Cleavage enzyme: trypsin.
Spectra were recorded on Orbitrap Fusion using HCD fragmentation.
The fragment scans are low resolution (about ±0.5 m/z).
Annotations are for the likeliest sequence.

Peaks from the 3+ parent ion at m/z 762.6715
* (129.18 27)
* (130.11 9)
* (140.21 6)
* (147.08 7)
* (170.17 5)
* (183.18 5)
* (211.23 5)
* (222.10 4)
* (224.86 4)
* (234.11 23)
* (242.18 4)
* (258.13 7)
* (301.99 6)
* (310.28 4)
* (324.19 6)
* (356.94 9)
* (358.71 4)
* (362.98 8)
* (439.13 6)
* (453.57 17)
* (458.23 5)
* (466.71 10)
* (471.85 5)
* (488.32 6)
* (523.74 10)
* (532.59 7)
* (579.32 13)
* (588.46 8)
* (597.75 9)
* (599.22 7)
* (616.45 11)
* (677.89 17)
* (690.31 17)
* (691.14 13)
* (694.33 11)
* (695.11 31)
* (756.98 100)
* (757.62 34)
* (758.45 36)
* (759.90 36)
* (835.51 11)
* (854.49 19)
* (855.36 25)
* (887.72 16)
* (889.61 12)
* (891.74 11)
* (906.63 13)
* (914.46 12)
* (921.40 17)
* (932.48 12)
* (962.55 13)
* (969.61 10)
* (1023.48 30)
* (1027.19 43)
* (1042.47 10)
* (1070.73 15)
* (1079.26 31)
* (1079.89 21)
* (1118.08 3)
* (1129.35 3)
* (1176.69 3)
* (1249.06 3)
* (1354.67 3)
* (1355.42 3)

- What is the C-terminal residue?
  Lysine (K).

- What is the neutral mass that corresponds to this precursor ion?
  (m/z − 1.00728) × 3 = 2284.993 Da.

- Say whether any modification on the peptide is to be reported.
  Nope.

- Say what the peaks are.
  147.08 → y1 +K
234.11 → y2 +S
579.32 → y5 +SEE
358.71 → y6++ +H
932.48 → y8 +SE
466.71 → y8++
1176.69 → y10 +ED
1079.26 → y18++
242.18 → b2 +KL
488.32 → b4 +MD
906.63 → b7 +RFD
1354.67 → b11
677.89 → b11++
854.49 → b14++ +SEH
599.22 → b15+++ +S
962.55 → b16++ +E
1027.19 → b17++ +E
129.18 → y1-H2O
914.46 → y8-H2O
616.45 → a5
1070.73 → b18++ or y18-H2O++
756.98 → precursor-H2O+++

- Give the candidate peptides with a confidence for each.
  1. KLMDRFDFGEDSEHSEESK, probability 0.99

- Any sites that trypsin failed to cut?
  2; cleavage was missed after K1 and R5.